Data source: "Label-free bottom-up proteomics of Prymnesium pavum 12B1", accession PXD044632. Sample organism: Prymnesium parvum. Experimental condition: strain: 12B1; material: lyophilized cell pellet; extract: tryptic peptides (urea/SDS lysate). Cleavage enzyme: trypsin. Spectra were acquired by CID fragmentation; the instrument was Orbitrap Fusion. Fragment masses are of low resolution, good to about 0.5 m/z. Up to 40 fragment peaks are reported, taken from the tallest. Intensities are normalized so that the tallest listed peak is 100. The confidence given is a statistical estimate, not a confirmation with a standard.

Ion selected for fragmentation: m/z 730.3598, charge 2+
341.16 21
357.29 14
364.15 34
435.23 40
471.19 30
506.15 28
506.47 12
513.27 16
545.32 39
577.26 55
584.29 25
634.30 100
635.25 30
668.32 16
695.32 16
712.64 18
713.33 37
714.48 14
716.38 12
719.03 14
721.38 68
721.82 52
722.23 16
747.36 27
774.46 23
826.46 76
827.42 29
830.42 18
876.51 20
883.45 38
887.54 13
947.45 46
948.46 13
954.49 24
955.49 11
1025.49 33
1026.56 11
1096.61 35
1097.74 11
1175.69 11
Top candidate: AAAAEVAELGAAAGC[+57.0215]K
Certainty: very strong
PTMs: carbamidomethylation on C15
Theoretical neutral mass: 1458.7137 Da
Cleavages seen: 9 of 15
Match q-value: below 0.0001
Protein match: Glutamine synthetase (AB1Y20_018322, A0AB34JN44)
Position in protein: 45-60
Taxon: Prymnesium parvum
Precursor neutral mass: 1458.705 Da
Stretches of unproven order: E5-V6, G14-K16
Peaks accounted for: 364.15 [y3]; 435.23 [y4]; 506.15 [y5]; 577.26 [y6]; 634.30 [y7]; 747.36 [y8]; 876.51 [y9]; 947.45 [y10]; 1175.69 [y12]; 513.27 [b6]; 584.29 [b7]; 713.33 [b8]; 826.46 [b9]; 883.45 [b10]; 954.49 [b11]; 1025.49 [b12]; 1096.61 [b13]; 695.32 [b8-H2O]; 721.38 [precursor-H2O^2]; 635.25 [y7+i]; 714.48 [b8+i]; 827.42 [b9+i]; 948.46 [y10+i]; 955.49 [b11+i]; 1026.56 [b12+i]; 1097.74 [b13+i]